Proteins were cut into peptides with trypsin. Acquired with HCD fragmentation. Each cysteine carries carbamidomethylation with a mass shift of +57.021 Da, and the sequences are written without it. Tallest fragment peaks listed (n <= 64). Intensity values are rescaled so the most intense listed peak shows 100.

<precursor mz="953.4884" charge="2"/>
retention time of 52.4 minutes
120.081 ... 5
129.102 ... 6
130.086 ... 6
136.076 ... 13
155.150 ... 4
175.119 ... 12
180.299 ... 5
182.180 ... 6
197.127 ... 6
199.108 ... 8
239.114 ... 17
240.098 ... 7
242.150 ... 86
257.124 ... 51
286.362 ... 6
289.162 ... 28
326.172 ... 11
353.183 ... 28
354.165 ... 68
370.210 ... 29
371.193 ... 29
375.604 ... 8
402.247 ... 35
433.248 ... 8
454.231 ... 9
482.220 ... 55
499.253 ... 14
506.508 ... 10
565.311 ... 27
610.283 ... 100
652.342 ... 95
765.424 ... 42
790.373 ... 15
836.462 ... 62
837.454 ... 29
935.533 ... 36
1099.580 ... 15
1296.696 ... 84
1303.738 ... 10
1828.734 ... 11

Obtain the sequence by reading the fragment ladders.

Precursor at m/z 953.4884 and 2+, hence neutral mass 1904.962 Da.

y series, C-terminal end first, starting from the mass of water plus a proton (19.018):
y1 175.119: +156.101 = R
y2 289.162: +114.043 = N
y3 402.247: +113.085 = L/I
y4 565.311: +163.064 = Y
y5 652.342: +87.031 = S
y6 765.424: +113.082 = L/I
y7 836.462: +71.038 = A
y8 935.533: +99.071 = V
y(n) 1296.696: +361.163 = a stretch of undetermined residues
How far from the last y ion to MH+? 609.27 = a stretch of undetermined residues

Reading from the N-terminal end, the b series starts at a proton (1.007):
b(n) 354.165: +353.158 = a stretch of undetermined residues
b(n) 482.220: +128.055 = Q
b(n) 610.283: +128.063 = Q

From these steps alone: {353.158}QQ{361.163}VALSYLNR. I and L are not distinguished.

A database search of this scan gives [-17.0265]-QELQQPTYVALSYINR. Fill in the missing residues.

The gap of 353.158 is [-17.0265]-QEL, calculated 353.159.
The gap of 361.163 is PTY, calculated 361.164.
Whole peptide: calculated 1904.963 Da, measured 1904.962.

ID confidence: near certain, 99%
Annotated peaks:
175.119,y1
289.162,y2
402.247,y3
565.311,y4
652.342,y5
765.424,y6
836.462,y7
935.533,y8
1296.696,y11
354.165,b3
482.220,b4
610.283,b5
790.373,b7-H2O
326.172,a3
454.231,a4
199.108,internal PT
242.150,internal LQ
257.124,internal QQ
353.183,internal ELQ-H2O
370.210,internal LQQ
371.193,internal ELQ
499.253,internal ELQQ
136.076,Y immonium